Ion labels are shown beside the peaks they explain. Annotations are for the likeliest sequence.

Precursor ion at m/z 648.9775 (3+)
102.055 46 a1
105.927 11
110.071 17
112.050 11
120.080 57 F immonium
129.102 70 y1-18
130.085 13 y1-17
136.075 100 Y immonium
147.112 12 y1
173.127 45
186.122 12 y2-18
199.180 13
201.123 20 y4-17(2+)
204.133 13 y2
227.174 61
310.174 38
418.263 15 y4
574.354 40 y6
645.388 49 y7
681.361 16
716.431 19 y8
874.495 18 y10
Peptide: ESETFNYAEGTAAGVTLGK, probability 0.90
Modified residues: none | Elemental formula: C84H129N21O32 | Calculated monoisotopic mass: 1943.9113 Da | Explained intensity: 69% | Cleavages seen: 7 of 18 | Residues the ladder does not order: E1-E9, G10-T11, G14-V15, T16-L17

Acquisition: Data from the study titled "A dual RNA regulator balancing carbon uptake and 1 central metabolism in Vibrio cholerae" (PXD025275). Taxon: Vibrio cholerae O1 biovar El Tor str. N16961. Experimental condition: material: cell lysate immunoprecipitate; genotype: wild type with SPA-tagged vcdP over-expression plasmid; treatment: anti-FLAG pull-down; medium: LB; time: mid-log phase. Digest: trypsin. Run on Q Exactive Plus, fragmented with HCD.